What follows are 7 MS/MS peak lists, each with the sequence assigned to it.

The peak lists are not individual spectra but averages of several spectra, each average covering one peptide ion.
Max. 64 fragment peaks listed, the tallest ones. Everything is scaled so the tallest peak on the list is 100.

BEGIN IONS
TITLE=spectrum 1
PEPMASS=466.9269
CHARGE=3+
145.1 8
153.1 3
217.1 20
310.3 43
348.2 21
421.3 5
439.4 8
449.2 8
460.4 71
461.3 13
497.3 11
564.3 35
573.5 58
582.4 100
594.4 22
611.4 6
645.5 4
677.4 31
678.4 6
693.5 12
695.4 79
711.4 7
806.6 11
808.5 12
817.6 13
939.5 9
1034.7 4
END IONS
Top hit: TDIHDLMLTIVK, good
Peak labels: b5 at 582.4, b6 at 695.4, y4 at 460.4, y5 at 573.5, b5-H2O at 564.3, b6-H2O at 677.4, b6++ at 348.2, b2 at 217.1, y7 at 817.6, y4 13C at 461.3, b7-H2O at 808.5, b8 at 939.5, b4-H2O at 449.2, a4 at 439.4, b6-H2O 13C at 678.4

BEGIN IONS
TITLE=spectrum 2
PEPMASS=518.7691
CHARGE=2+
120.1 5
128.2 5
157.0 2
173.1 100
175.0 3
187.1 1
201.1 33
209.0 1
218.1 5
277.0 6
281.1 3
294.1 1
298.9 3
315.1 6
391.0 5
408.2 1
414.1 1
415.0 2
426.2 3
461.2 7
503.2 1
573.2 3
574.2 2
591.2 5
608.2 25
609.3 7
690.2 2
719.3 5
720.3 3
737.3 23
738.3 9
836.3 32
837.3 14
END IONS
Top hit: SIVEFENAK, firm
Peak labels: a2 at 173.1, b2 at 201.1, y7 at 836.3, y5 at 608.2, y6 at 737.3, y7 13C at 837.3, y6 13C at 738.3, y5 13C at 609.3, y4 at 461.2, y3-NH3 at 315.1, imm F at 120.1, y2 at 218.1, y6-H2O at 719.3, y5-NH3 at 591.2

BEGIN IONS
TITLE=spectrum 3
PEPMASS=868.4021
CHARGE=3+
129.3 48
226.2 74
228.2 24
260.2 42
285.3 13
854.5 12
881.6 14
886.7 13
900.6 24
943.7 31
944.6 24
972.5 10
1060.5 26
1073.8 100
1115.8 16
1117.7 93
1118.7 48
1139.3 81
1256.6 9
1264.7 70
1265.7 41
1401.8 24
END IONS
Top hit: TPQMGWNSWNHFGC(+57.02)GINENLIK, good
Peak labels: y18++ at 1073.8, y10 at 1117.7, y19++ at 1139.3, y11 at 1264.7, y10 13C at 1118.7, y2 at 260.2, y11 13C at 1265.7, y9 or a9 at 1060.5, y12 at 1401.8, y8 at 900.6, b19++ at 1115.8, y15-NH3++ at 886.7

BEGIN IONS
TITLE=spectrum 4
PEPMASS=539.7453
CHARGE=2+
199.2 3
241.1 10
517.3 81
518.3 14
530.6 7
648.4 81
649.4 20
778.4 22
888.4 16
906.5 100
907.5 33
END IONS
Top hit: TAEEMAEAAR, good
Peak labels: y8 at 906.5, y6 at 648.4, y5 at 517.3, y8 13C at 907.5, y6 13C at 649.4, y8-H2O at 888.4, y5 13C at 518.3, parent-H2O++ at 530.6

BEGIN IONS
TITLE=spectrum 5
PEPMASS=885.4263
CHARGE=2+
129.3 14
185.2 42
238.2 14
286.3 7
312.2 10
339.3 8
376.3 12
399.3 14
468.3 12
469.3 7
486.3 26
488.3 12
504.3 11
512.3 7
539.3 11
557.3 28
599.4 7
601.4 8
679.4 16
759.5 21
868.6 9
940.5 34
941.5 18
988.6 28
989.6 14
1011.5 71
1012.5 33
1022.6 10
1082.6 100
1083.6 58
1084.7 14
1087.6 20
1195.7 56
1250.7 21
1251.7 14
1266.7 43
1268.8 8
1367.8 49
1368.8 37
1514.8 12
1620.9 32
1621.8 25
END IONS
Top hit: SPAFTALAANFESSSNR, firm
Peak labels: y10 at 1082.6, y9 at 1011.5, y10 13C at 1083.6, y11 at 1195.7, y13 at 1367.8, y12 at 1266.7, b2 at 185.2, y13 13C at 1368.8, y8 at 940.5, y9 13C at 1012.5, b6-H2O at 557.3, b5-H2O at 486.3, b8 at 759.5, y8 13C at 941.5, y6 at 679.4, b3-H2O at 238.2, y3 at 376.3, y14 at 1514.8, b5 at 504.3

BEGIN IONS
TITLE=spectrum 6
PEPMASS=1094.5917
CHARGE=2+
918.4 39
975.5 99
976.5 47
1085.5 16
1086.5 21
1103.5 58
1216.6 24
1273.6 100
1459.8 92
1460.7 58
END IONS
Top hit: VLSQTSIWGLQGPTVSPVYR, good
Peak labels: y12 at 1273.6, y9 at 975.5, y13 at 1459.8, y13 13C at 1460.7, y10 at 1103.5, y9 13C at 976.5, y8 at 918.4, y11 at 1216.6

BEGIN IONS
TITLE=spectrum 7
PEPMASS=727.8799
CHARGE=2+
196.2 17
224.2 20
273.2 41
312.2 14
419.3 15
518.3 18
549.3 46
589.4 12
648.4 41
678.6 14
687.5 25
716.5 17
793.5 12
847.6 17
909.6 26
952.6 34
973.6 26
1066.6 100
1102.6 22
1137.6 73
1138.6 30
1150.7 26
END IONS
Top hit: VAFADGVFVDSSLK, good
Peak labels: y10 at 1066.6, y11 at 1137.6, y5 at 549.3, y6 at 648.4, y11 13C at 1138.6, y13++ at 678.6

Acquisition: Taxonomy: Zea mays. The peptide ions were fragmented by HCD. Fragment masses are of low resolution, good to about 0.5 m/z.